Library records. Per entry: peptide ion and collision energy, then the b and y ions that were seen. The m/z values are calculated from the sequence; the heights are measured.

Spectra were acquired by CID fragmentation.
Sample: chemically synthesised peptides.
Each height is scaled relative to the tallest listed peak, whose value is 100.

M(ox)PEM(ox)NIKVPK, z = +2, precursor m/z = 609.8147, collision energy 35
244.166	66	y2+
245.095	7	b2+
343.234	20	y3+
349.732	1	y6++
374.138	7	b3+
423.249	2	y7++
438.701	3	b7++
471.329	10	y4+
488.236	25	b8++
521.173	4	b4+
536.762	21	b9++
584.413	8	y5+
635.216	2	b5+
698.456	7	y6+
748.300	15	b6+
845.491	18	y7+
876.395	20	b7+
974.534	10	y8+
975.464	100	b8+
1071.587	4	y9+
1072.517	6	b9+

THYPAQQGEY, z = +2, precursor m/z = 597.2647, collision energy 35
182.081	22	y1+
239.114	5	b2+
311.124	8	y2+
349.666	5	b6++
368.145	10	y3+
402.177	18	b3+
413.696	3	b7++
442.206	7	b8++
496.204	27	y4+
499.230	5	b4+
506.728	100	b9++
546.741	3	y9++
570.267	20	b5+
624.262	12	y5+
695.299	2	y6+
698.326	40	b6+
792.352	14	y7+
826.384	37	b7+
883.406	18	b8+
955.416	5	y8+
1012.448	45	b9+

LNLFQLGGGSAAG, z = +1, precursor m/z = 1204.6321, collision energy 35
476.210	2	y7+
589.294	12	y8+
616.345	6	b5+
717.353	11	y9+
729.429	21	b6+
786.451	10	b7+
843.472	7	b8+
864.421	8	y10+
900.494	14	b9+
977.505	7	y11+
987.526	26	b10+
1058.563	51	b11+
1129.600	100	b12+

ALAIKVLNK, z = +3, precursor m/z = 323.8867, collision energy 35
185.128	10	b2+
357.747	4	y6++
393.266	100	y7++
449.808	7	y8++

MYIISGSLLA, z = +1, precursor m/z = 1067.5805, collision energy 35
408.195	5	b3+
460.277	1	y5+
521.279	2	b4+
547.309	2	y6+
608.311	5	b5+
660.393	16	y7+
665.333	9	b6+
752.365	22	b7+
773.477	9	y8+
865.449	66	b8+
936.540	5	y9+
978.533	100	b9+

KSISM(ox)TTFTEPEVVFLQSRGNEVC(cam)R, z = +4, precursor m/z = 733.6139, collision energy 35
434.218	2	y3+
445.717	1	y7++
489.233	5	y8++
507.252	3	b9++
521.940	2	y13+++
553.262	10	y9++
563.286	25	b5+
571.774	12	b10++
597.305	45	y15+++
609.804	8	y10++
620.300	2	b11++
664.333	2	b6+
674.002	2	y17+++
677.304	4	y5+
683.338	18	y11++
684.821	8	b12++
723.025	4	y18+++
765.381	4	b7+
782.407	8	y13++
783.890	7	b14++
790.398	2	b21+++
833.413	4	b22+++
846.928	6	y14++
857.424	3	b15++
895.454	100	y15++
906.107	2	y23+++
912.450	6	b8+
913.966	5	b16++
919.779	1	b24+++
935.118	2	y24+++
959.976	8	y16++
977.458	2	y8+
1010.499	10	y17++
1013.497	3	b9+
1021.511	2	b18++
1084.034	7	y18++
1142.540	18	b10+

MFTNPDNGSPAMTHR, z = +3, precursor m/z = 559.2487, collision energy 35
279.116	9	b2+
356.682	13	y6++
380.164	3	b3+
413.226	2	y3+
428.708	2	y8++
485.730	5	y9++
494.207	5	b4+
543.243	5	y10++
544.266	5	y4+
591.770	34	y11++
615.303	2	y5+
648.791	18	y12++
699.315	100	y13++
712.356	10	y6+
772.849	27	y14++
856.409	1	y8+

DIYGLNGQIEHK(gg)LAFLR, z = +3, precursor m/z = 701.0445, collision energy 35
229.118	29	b2+
392.182	14	b3+
431.269	7	y6++
435.271	7	y3+
449.203	43	b4+
499.798	14	y7++
506.309	14	y4+
562.287	36	b5+
564.320	7	y8++
619.393	100	y5+
620.862	14	y9++
676.330	14	b6+
684.891	14	y10++
713.402	57	y11++
798.412	7	b13++
861.531	7	y6+

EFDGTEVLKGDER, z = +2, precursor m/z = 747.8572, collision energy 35
304.162	90	y2+
419.188	2	y3+
476.210	30	y4+
523.777	1	y9++
552.288	63	y10++
604.305	28	y5+
609.802	14	y11++
679.257	2	b6+
683.336	22	y12++
717.389	35	y6+
778.325	6	b7+
816.457	19	y7+
891.409	6	b8+
945.500	15	y8+
1019.504	2	b9+
1046.548	4	y9+
1103.569	7	y10+
1191.553	100	b11+
1218.596	5	y11+
1320.595	4	b12+